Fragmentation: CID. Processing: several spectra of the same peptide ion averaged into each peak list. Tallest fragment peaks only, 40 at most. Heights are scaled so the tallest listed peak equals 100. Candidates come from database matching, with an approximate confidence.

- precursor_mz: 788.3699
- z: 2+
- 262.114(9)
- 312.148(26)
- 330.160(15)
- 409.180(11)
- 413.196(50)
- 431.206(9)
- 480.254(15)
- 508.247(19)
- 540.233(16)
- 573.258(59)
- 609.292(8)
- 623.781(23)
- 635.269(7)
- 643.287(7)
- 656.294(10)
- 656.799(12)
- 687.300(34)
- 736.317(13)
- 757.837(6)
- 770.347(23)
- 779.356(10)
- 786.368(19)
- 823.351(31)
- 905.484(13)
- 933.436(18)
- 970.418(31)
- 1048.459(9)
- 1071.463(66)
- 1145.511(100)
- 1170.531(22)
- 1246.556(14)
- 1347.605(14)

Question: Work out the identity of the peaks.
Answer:
b3-H2O+ 312.148
b3+ 330.160
b4-H2O+ 413.196
b4+ 431.206
y4+ 540.233
y9++ 573.258
y10++ 623.781
b6+ 643.287
y5+ 687.300
prec-H2O++ 779.356
y6+ 786.368
y7+ 933.436
y8+ 1048.459
y9+ 1145.511
y10+ 1246.556
y11+ 1347.605

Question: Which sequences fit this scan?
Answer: DITTPDFVFYSDR, high, 99%

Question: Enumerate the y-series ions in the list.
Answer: y4, y5, y6, y7, y8, y9, y10 and y11.

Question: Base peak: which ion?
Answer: The annotation at m/z 1145.511 is y9+, which stands for the last 9 residues (PDFVFYSDR), charge 1+.

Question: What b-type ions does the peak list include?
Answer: b3, b4 and b6.

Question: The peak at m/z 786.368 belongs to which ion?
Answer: m/z 786.368 is labelled y6+, which refers to the last 6 residues (VFYSDR), charge 1+.